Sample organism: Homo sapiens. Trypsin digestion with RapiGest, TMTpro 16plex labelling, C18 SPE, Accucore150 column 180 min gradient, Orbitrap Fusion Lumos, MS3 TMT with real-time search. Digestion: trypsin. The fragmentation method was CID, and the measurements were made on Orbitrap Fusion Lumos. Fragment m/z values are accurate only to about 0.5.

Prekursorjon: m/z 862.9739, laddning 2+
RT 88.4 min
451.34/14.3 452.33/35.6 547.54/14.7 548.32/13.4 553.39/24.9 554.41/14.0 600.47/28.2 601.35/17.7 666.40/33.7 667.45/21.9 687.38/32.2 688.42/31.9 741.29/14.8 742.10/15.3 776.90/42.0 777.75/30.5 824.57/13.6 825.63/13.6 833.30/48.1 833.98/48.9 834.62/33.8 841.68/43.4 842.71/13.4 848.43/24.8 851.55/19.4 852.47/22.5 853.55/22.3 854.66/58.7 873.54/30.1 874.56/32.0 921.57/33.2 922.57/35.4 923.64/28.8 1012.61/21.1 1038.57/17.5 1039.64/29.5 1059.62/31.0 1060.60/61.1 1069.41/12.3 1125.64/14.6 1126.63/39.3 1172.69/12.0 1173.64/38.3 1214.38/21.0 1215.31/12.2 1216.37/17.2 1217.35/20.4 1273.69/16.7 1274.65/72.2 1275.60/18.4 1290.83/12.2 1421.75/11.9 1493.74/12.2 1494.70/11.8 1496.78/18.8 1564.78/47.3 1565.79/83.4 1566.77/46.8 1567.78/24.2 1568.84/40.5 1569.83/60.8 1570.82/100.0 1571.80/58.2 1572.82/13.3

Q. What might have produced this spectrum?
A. (tmtpro)-FTLWWSPTINR (prob. 99%)

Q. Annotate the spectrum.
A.
600.47 → y5
687.38 → y6
873.54 → y7
1059.62 → y8
1172.69 → y9
1273.69 → y10
452.33 → b1
553.39 → b2
666.40 → b3
852.47 → b4
1038.57 → b5
1125.64 → b6
834.62 → b4-H2O
824.57 → a4

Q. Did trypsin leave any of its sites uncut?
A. Missed sites: 0.

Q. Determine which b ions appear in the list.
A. b1, b2, b3, b4, b5 and b6.